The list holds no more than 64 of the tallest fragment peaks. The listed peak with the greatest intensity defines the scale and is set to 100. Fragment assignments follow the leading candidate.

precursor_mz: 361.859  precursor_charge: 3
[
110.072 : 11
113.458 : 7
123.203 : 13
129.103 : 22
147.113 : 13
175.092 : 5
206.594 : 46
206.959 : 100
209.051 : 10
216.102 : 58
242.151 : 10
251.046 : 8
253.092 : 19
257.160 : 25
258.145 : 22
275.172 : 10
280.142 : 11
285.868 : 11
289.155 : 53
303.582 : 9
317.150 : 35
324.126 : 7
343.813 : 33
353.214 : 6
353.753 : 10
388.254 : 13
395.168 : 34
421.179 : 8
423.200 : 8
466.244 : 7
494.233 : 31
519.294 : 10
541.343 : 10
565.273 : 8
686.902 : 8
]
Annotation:
- y1, 147.113
- y2, 275.172
- y3, 388.254
- y4, 519.294
- b3, 280.142
- b4, 395.168
- b5, 494.233
- b6, 565.273
- y1-H2O, 129.103
- y2-H2O, 257.160
- y2-NH3, 258.145
- a5, 466.244
- int AHDV, 423.200
- immonium H, 110.072
Best hit: AAHDVAMIQK [very strong]
Modifications: none | Chemical formula: C46H78N14O14S | Monoisotopic mass: 1082.5543 Da | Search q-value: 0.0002 | Protein match: Vitamin B12-dependent ribonucleoside-diphosphate reductase (rnr, E7FHX6) | Protein's organism: Pyrococcus furiosus | Residues whose order the peaks leave open: A1-H3

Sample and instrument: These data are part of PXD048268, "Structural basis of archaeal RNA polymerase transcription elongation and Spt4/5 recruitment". The material is from Pyrococcus furiosus. Sample details: strain: HisOnly; material: His-tag affinity eluate from cell lysate; genotype: plasmid expressing 6xHis-tag only; treatment: pulldown bait: His-tag only (control); time: 12 hours growth; medium: half-strength SME with yeast extract, peptone, pyruvate; setting: 95 °C, anaerobic. Proteolysis: trypsin. Spectrometer: Q Exactive HF.